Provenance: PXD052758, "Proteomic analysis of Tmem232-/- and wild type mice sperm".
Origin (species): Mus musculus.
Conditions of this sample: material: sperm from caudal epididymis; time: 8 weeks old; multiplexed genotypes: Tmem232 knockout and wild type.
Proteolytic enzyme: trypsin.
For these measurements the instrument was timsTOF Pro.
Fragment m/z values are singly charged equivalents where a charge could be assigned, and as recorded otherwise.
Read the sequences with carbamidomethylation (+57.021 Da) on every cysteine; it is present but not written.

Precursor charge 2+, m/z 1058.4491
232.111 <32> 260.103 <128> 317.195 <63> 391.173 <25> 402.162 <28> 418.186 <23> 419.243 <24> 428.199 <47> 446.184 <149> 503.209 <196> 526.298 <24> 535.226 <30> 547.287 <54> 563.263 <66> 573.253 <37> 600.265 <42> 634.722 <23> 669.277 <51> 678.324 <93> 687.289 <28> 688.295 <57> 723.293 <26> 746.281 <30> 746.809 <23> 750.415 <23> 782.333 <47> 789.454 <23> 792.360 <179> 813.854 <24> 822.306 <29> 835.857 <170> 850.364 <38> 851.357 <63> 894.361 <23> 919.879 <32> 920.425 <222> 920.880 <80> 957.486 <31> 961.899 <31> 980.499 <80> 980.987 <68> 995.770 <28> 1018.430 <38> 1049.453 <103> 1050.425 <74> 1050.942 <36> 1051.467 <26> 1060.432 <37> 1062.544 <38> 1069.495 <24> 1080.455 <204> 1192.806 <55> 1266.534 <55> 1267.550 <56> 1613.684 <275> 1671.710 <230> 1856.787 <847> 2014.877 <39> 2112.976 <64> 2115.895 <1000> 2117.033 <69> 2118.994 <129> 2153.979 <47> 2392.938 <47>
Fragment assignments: 317.195 is y3, 547.287 is y5, 678.324 is y6, 792.360 is y7, 920.425 is y8, 1080.455 is y9, 1266.534 is y10, 1613.684 is y13, 835.857 is y14++, 1856.787 is y15, 260.103 is b2, 446.184 is b3, 503.209 is b4, 600.265 is b5, 687.289 is b6, 850.364 is b7, 919.879 is y15-H2O++, 669.277 is b6-H2O, 1018.430 is b8-H2O, 232.111 is a2, 418.186 is a3, 1049.453 is precursor-H2O++, 2115.895 is precursor
First choice: CVWGPSYWCQNMETAAR (confidence 0.99)
Molecular formula: C91H130N26O27S3
Theoretical neutral mass: 2114.8761 Da
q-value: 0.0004